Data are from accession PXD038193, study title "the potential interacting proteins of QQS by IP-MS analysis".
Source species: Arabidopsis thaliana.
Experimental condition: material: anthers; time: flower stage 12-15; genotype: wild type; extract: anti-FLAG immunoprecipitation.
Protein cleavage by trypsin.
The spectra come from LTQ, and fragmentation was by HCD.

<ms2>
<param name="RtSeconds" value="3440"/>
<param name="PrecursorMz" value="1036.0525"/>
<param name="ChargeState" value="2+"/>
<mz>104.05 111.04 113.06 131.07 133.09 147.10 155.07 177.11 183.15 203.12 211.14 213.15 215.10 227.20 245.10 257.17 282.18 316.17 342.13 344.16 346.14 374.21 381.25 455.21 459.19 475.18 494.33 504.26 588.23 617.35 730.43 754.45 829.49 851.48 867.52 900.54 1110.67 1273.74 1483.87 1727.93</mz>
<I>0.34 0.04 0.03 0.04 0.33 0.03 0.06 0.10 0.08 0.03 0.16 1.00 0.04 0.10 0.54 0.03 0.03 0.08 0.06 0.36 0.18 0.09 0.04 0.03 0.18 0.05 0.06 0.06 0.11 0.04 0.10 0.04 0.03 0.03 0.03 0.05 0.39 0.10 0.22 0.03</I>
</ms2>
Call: [Acetyl]-AMVDEPLYPIAVLIDELK
Reliability: 99%
Theoretical neutral mass: 2070.0959 Da
Explained intensity: 64%
Backbone bonds with an ion: 11 of 17
From protein: Serine/threonine-protein phosphatase 2A 65 kDa regulatory subunit A alpha isoform (PP2AA1, Q38845)
Location: 2-19
Neutral mass: 2070.090 Da
Ions assigned: {"imm. M": 104.05, "int PL-CO": 183.15, "int PL": 211.14, "int VD": 215.10, "b2+": 245.10, "int PIA": 282.18, "a3+": 316.17, "int DEP": 342.13, "b3+": 344.16, "int MVD": 346.14, "int PLY": 374.21, "int PIAV": 381.25, "int DEPL": 455.21, "b4+": 459.19, "int MVDE": 475.18, "int PIAVL": 494.33, "y4+": 504.26, "b5+": 588.23, "y5+": 617.35, "y6+": 730.43, "y7+": 829.49, "y8+": 900.54, "y10+": 1110.67, "y11+": 1273.74, "y13+": 1483.87, "y15+": 1727.93}